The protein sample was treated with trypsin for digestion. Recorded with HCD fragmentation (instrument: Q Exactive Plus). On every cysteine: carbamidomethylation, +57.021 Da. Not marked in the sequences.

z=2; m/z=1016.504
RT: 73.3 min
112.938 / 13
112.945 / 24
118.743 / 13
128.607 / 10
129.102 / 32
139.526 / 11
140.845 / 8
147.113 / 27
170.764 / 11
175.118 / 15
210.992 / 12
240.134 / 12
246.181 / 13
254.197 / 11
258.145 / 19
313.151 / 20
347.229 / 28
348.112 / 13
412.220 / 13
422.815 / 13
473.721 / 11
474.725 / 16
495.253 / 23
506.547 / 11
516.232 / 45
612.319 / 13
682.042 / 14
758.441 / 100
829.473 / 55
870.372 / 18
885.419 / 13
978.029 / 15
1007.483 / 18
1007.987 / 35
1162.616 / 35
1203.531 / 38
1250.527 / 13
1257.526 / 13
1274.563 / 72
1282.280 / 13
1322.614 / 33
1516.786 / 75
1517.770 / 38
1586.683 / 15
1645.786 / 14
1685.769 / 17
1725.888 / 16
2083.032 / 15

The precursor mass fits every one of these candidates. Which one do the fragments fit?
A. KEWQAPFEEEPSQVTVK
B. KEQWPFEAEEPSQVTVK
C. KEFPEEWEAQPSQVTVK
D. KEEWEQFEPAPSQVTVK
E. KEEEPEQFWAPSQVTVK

Which one? E, KEEEPEQFWAPSQVTVK. Matching the b and y ions to the spectrum gives 8 for A, 8 for B, 8 for C, 10 for D and 14 for E.

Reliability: 99%
Annotated peaks:
y7	758.44
y13	1516.79
b10	1274.56
y8	829.47
b4	516.23
b9	1203.53
prec-NH3++	1007.99
y10	1162.62
y1-H2O	129.10
y3	347.23
y1	147.11
PSQ internal	313.15
b2	258.15
b7	870.37
prec-H2O++	1007.48
b14	1685.77
b13	1586.68
b10-NH3	1257.53
b15-NH3++	885.42
y2	246.18
PSQV internal	412.22
b2-H2O	240.13